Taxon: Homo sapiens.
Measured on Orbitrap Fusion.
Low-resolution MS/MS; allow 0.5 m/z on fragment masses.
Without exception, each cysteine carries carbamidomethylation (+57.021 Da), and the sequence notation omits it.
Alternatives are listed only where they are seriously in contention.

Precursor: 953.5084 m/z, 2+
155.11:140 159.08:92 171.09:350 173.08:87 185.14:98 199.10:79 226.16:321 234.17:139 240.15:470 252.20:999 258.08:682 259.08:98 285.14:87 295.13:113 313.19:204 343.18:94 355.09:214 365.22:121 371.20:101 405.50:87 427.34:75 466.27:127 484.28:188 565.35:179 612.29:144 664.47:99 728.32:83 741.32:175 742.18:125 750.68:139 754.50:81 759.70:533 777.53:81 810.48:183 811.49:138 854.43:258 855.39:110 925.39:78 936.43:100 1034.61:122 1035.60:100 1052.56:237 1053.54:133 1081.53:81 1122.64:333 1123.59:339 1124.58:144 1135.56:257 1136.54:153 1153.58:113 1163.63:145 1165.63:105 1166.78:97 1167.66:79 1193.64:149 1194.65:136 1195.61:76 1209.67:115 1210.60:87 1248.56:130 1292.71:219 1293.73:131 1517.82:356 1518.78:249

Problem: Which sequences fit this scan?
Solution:
1) VASMPQEEQELVVTIPK[Label:13C(6)15N(2)] [99%]

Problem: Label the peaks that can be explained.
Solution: {"155.11": "y1", "252.20": "y2", "365.22": "y3", "466.27": "y4", "565.35": "y5", "664.47": "y6", "777.53": "y7", "1034.61": "y9", "1163.63": "y10", "1292.71": "y11", "1517.82": "y13", "759.70": "y13++", "171.09": "b2", "258.08": "b3", "234.17": "y2-H2O", "240.15": "b3-H2O", "371.20": "b4-H2O", "854.43": "b8-H2O", "855.39": "b8-H2O iso1", "1035.60": "y9 iso1", "1293.73": "y11 iso1", "1518.78": "y13 iso1"}

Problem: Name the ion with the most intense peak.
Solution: It is y2 at m/z 252.20: the last 2 residues (PK), charge 1+.